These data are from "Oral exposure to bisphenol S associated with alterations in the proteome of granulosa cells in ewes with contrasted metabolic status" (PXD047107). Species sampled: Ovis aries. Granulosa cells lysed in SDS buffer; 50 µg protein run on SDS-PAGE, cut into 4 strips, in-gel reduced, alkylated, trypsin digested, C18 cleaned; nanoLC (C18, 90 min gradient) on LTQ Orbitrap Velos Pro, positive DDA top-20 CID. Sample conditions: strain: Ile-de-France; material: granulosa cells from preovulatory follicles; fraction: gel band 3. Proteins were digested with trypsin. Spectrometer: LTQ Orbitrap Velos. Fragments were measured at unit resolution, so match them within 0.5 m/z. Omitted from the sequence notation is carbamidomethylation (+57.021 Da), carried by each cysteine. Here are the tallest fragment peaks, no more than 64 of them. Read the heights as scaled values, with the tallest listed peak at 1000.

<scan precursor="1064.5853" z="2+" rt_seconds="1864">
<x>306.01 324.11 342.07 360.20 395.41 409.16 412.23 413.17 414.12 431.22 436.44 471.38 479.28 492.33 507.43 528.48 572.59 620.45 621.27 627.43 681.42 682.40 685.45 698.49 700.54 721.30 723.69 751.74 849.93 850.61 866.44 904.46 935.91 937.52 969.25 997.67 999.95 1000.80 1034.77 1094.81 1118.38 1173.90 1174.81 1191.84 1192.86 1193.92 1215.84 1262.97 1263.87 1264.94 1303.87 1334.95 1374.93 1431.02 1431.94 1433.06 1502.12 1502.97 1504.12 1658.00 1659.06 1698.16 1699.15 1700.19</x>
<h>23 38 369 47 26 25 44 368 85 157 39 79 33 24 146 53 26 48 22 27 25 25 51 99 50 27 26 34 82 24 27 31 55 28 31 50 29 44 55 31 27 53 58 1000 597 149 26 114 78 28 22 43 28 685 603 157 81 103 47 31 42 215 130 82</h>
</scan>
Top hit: [+42.0106]-SETAPVAPAAPPPAEKTPVKK - near certain
Formula: C96H158N24O30
Error: -0.7 ppm
Intensity explained: 78%
Backbone bonds with an ion: 13 of 20
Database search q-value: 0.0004
Protein match: Uncharacterized protein (JEQ12_010686, A0A6P3T3Z3)
Taxon: Ovis aries
Observed mass: 2127.156 Da
Assignments: b3-H2O at 342.07, b3 at 360.20, b4-H2O at 413.17, b4-H2O 13C at 414.12, b4 at 431.22, y4 at 471.38, b5 at 528.48, y5 at 572.59, b6 at 627.43, b7 at 698.49, y6 at 700.54, y15²⁺ at 751.74, y17²⁺ at 849.93, b9 at 866.44, y19²⁺ at 935.91, b10 at 937.52, y9 at 997.67, b11 at 1034.77, y10 at 1094.81, y11-H2O at 1173.90, y11-NH3 at 1174.81, y11 at 1191.84, y11 13C at 1192.86, y12 at 1262.97, y12 13C at 1263.87, y14 at 1431.02, y14 13C at 1431.94, y15 at 1502.12, b17 at 1658.00, y17 at 1698.16, y17 13C at 1699.15